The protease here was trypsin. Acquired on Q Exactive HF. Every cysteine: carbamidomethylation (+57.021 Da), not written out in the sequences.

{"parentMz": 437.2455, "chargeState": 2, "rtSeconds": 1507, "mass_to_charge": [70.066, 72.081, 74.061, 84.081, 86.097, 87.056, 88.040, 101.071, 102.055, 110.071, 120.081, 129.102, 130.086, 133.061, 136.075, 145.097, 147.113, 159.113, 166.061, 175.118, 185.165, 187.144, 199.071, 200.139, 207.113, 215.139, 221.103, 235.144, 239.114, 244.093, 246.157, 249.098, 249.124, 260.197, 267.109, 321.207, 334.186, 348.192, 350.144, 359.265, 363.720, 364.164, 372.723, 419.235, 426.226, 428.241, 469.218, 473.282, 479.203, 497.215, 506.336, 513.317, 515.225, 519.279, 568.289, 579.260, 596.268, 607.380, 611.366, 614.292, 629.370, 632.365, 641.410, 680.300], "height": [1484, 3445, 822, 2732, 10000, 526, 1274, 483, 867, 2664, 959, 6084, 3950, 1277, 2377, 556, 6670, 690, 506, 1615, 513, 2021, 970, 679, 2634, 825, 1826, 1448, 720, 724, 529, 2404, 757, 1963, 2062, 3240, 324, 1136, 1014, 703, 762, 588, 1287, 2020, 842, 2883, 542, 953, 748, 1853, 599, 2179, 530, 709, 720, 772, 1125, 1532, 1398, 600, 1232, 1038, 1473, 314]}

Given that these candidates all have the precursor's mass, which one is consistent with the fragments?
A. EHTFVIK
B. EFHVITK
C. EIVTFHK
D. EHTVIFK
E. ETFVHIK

Option A.

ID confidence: very high
What each peak is:
- 86.097: imm. L/I
- 147.113: y1
- 129.102: y1-H2O
- 130.086: y1-NH3
- 72.081: imm. V
- 428.241: parent-H2O++
- 84.081: imm. K-NH3
- 110.071: imm. H
- 249.098: b2-H2O
- 267.109: b2
- 260.197: y2
- 497.215: b4-H2O
- 607.380: y5
- 372.723: y6++
- 348.192: int TFV
- 350.144: b3-H2O
- 120.081: imm. F
- 102.055: a1
- 74.061: imm. T
- 363.720: y6-H2O++
- 249.124: int TF
- 239.114: a2
- 359.265: y3
- 614.292: b5
- 506.336: y4
- 515.225: b4